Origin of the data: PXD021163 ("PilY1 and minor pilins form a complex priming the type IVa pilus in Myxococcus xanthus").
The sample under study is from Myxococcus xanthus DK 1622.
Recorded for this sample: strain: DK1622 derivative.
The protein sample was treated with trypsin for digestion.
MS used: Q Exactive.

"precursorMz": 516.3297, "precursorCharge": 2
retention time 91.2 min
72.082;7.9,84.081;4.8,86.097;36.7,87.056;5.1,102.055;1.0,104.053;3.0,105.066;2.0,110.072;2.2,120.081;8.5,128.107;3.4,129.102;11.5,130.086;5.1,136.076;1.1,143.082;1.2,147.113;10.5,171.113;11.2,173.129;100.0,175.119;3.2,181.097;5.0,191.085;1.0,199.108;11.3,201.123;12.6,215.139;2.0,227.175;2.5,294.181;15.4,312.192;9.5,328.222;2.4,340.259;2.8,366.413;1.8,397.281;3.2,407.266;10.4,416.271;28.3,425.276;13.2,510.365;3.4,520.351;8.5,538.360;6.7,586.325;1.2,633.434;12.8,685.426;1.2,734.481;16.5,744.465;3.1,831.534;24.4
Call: SIPTLLLFK
Confidence in the match: high, 99%
Modified residues: none; Chemical formula: C51H86N10O12; Precursor mass error: +2.1 ppm; Share of listed intensity explained: 89%; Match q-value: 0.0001; From protein: Thioredoxin (trx, Q1D902); Organism: Myxococcus xanthus; Measured neutral mass: 1030.645 Da; Order taken from the database: S1-I2
Peak assignments:
72.082;7.9 (unknown),84.081;4.8 (Imm-K-NH3),86.097;36.7 (Imm-L/I),87.056;5.1 (unknown),102.055;1.0 (unknown),104.053;3.0 (unknown),105.066;2.0 (unknown),110.072;2.2 (unknown),120.081;8.5 (Imm-F),128.107;3.4 (unknown),129.102;11.5 (y1-H2O),130.086;5.1 (y1-NH3),136.076;1.1 (unknown),143.082;1.2 (unknown),147.113;10.5 (y1),171.113;11.2 (int. PT-CO),173.129;100.0 (a2),175.119;3.2 (unknown),181.097;5.0 (int. PT-H2O),191.085;1.0 (unknown),199.108;11.3 (int. PT),201.123;12.6 (b2),215.139;2.0 (int. TL),227.175;2.5 (int. LL),294.181;15.4 (y2),312.192;9.5 (int. IPT),328.222;2.4 (int. TLL),340.259;2.8 (int. LLL),366.413;1.8 (unknown),397.281;3.2 (unknown),407.266;10.4 (y3),416.271;28.3 (y7++),425.276;13.2 (int. IPTL),510.365;3.4 (unknown),520.351;8.5 (y4),538.360;6.7 (int. PTLLL),586.325;1.2 (unknown),633.434;12.8 (y5),685.426;1.2 (int. PTLLLF),734.481;16.5 (y6),744.465;3.1 (unknown),831.534;24.4 (y7)